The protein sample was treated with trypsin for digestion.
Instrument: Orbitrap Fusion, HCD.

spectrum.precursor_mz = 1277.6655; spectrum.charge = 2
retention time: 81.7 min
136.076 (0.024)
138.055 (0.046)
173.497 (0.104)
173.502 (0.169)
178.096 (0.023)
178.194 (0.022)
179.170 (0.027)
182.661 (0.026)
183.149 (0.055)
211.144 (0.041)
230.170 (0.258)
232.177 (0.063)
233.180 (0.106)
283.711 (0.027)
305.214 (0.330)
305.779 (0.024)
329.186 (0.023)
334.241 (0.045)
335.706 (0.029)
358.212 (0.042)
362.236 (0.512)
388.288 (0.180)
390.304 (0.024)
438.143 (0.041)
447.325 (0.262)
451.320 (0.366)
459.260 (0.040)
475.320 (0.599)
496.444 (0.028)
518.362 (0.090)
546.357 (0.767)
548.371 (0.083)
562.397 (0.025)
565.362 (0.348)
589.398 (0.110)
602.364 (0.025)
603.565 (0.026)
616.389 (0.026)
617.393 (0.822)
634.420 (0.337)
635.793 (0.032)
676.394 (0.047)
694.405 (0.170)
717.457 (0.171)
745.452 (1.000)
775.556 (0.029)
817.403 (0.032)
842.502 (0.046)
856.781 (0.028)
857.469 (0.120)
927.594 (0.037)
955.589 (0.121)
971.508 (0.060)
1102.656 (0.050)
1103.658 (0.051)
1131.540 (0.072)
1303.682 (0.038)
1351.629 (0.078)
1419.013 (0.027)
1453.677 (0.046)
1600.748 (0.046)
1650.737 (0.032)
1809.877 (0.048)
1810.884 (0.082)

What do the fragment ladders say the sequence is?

The neutral mass of the precursor (m/z 1277.6655, 2+) is 2553.316 Da.

Reading from the C-terminal end, the y series starts at water plus a proton (19.018):
y1 451.320: +432.302 = K(+304.21)
y2 565.362: +114.042 = N
y3 694.405: +129.043 = E
y4 857.469: +163.064 = Y
y5 971.508: +114.039 = N
y6 1131.540: +160.032 = C(+57.02)
y8 1351.629: +220.089 = maybe G + Y; order not shown
y? 1809.877: +458.248 = an unresolved gap
Interval from the last y ion to the full peptide (MH+): 744.45 = an unresolved gap

For the b series, read from the N-terminus and start from a proton (1.007):
b1 362.236: +361.229 = G with the terminal +304.21
b2 475.320: +113.084 = L/I
b3 546.357: +71.037 = A
b4 617.393: +71.036 = A
b5 745.452: +128.059 = Q
b6 842.502: +97.050 = P
b7 955.589: +113.087 = L/I
b8 1102.656: +147.067 = F

Across the two ladders, b 1102.656 to the complement of y 1351.629: 101.05 = T

What the steps support is [TMTpro]-GLAAQPLFT[gap 220.089]C[Carbamidomethyl]NYENK[TMTpro]; they leave the rest open. L = Leu or Ile.

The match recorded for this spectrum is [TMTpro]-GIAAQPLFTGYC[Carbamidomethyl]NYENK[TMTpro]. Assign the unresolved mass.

GY accounts for the 220.089 gap (calc. 220.085).
Its calculated mass is 2553.318 Da, and the precursor gives 2553.316.

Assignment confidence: confident
Peak annotations:
m/z 451.320: y1
m/z 565.362: y2
m/z 694.405: y3
m/z 857.469: y4
m/z 971.508: y5
m/z 1131.540: y6
m/z 1351.629: y8
m/z 1809.877: y12
m/z 362.236: b1
m/z 475.320: b2
m/z 546.357: b3
m/z 617.393: b4
m/z 745.452: b5
m/z 842.502: b6
m/z 955.589: b7
m/z 1102.656: b8
m/z 676.394: y3-H2O
m/z 334.241: a1
m/z 447.325: a2
m/z 518.362: a3
m/z 589.398: a4
m/z 717.457: a5
m/z 927.594: a7
m/z 183.149: internal PL-CO
m/z 211.144: internal PL
m/z 358.212: internal PLF
m/z 438.143: internal YC[Carbamidomethyl]N
m/z 459.260: internal PLFT
m/z 136.076: immonium Y
m/z 305.214: cleaved tag
m/z 1103.658: b8 M+1
m/z 1810.884: y12 M+1